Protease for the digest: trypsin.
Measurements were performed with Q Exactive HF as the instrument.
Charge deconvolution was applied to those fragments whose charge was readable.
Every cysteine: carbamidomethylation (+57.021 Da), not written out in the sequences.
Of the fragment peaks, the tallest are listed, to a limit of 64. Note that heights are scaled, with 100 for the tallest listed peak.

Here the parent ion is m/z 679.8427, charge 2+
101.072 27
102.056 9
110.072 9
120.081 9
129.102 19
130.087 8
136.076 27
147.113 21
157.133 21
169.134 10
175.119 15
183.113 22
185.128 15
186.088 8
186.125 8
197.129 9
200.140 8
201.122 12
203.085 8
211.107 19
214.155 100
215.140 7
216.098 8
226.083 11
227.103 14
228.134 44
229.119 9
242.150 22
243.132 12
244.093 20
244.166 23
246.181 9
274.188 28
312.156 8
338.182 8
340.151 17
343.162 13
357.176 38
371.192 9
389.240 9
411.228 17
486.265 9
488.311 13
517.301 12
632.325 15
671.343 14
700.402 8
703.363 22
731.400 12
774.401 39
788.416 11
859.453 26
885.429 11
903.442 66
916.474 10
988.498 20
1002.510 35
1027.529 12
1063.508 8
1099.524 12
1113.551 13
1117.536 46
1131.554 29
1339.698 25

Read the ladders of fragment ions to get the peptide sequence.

For precursor m/z 679.8427 and charge 2+: neutral mass 1357.671 Da.

y series read C-terminus first; origin at water plus a proton (19.018):
y1 147.113: +128.095 = K
y3 389.240: +242.127 = a gap, perhaps E + L/I, or K + N
y4 517.301: +128.061 = Q
y5 632.325: +115.024 = D
y6 703.363: +71.038 = A
y7 774.401: +71.038 = A
y8 903.442: +129.041 = E
y9 1002.510: +99.068 = V
y10 1131.554: +129.044 = E
The gap from the last y ion to the whole peptide (MH+) is 227.12, which corresponds to a gap, perhaps A + R, or L/I + N, or Q + V

b series, N-terminal end first, starting from the mass of a proton (1.007):
b2 228.134: +227.127 = a gap, perhaps A + R, or L/I + N, or Q + V
b3 357.176: +129.042 = E

The steps fix [227.127]EVEAADQ[242.127]K, where a mass stands for residues that they leave open.

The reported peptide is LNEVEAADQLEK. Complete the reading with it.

- LN: calculated 227.127, observed 227.127
- LE: calculated 242.127, observed 242.127
Whole peptide: calculated 1357.673 Da, measured 1357.671.

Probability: 99%
Matched peaks: 101.07 [immonium Q] | 102.06 [immonium E] | 129.10 [y1-H2O] | 130.09 [y1-NH3] | 147.11 [y1] | 200.14 [a2] | 211.11 [b2-NH3] | 228.13 [b2] | 340.15 [b3-NH3] | 343.16 [int(NEV)] | 357.18 [b3] | 371.19 [int(QLE)] | 389.24 [y3] | 517.30 [y4] | 632.33 [y5] | 703.36 [y6] | 774.40 [y7] | 885.43 [y8-H2O] | 903.44 [y8] | 1002.51 [y9] | 1113.55 [y10-H2O] | 1131.55 [y10]